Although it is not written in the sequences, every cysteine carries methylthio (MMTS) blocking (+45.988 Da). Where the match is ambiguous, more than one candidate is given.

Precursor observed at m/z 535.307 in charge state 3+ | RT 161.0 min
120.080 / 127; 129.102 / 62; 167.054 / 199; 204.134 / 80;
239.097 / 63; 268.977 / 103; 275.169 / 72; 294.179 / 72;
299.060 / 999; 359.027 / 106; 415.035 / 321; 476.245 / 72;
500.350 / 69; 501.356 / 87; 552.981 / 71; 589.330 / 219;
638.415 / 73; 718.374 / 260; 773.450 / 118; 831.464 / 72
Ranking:
* KLFDDVIALINSAGK 0.90
Elemental formula: C73H122N18O22 | Explained intensity: 33% | Protein: FACT complex subunit SPT16 (SPT16, P32558) | Order not fixed by the main ion series: K1-V6, A8-L9, N11-S12, G14-K15
Annotation: F immonium at 120.080, y1-18 at 129.102, y2 at 204.134, y3 at 275.169, y5 at 476.245, y6 at 589.330, b6 at 718.374, y8 at 773.450, b7 at 831.464

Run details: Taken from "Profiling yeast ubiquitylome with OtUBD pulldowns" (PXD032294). Biological source: Saccharomyces cerevisiae. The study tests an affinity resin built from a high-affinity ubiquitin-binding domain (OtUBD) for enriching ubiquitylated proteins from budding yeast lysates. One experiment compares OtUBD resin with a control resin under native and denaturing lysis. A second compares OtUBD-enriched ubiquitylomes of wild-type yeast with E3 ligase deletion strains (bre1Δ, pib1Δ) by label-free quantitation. Experimental condition: material: whole cell lysate, affinity pulldown eluate; medium: YPD; time: mid-exponential phase. Protease for the digest: trypsin. Instrument for these spectra: Q Exactive.